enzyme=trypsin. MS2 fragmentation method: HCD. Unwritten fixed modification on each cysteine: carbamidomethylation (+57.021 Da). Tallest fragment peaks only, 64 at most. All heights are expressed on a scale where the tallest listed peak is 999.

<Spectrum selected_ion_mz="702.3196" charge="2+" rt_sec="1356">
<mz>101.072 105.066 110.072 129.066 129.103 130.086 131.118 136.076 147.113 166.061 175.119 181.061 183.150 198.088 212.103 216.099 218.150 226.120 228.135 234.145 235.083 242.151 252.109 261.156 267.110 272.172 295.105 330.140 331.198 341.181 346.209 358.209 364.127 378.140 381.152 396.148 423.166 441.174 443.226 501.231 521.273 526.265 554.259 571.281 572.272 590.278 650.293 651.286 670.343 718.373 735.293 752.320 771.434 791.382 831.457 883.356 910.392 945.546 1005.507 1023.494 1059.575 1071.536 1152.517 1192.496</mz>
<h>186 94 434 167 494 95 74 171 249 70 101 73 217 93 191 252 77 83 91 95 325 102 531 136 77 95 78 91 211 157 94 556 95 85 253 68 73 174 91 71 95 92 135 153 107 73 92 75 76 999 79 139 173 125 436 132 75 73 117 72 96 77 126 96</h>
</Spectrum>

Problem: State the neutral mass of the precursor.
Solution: That works out to 1402.625 Da: (m/z − 1.00728) × 2.

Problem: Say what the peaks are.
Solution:
110.07: imm. H
129.10: y1-H2O
130.09: y1-NH3
136.08: imm. Y
147.11: y1
235.08: b2-NH3
252.11: b2
261.16: y2
341.18: y3-NH3
358.21: y3
364.13: b3-NH3
381.15: b3
521.27: y4
735.29: b6-NH3
752.32: b6
883.36: b7
910.39: y7
1152.52: y9

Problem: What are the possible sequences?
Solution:
  NHEIEEMYPNK (high)

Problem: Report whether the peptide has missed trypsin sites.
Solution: No site was missed.

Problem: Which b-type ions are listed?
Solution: b2, b3, b6 and b7.

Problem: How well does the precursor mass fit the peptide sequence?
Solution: The error is +4.2 ppm relative to the theoretical m/z of 702.3166.

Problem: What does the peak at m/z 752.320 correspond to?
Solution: The signal at m/z 752.320 corresponds to b6, namely the first 6 residues (NHEIEE), charge 1+.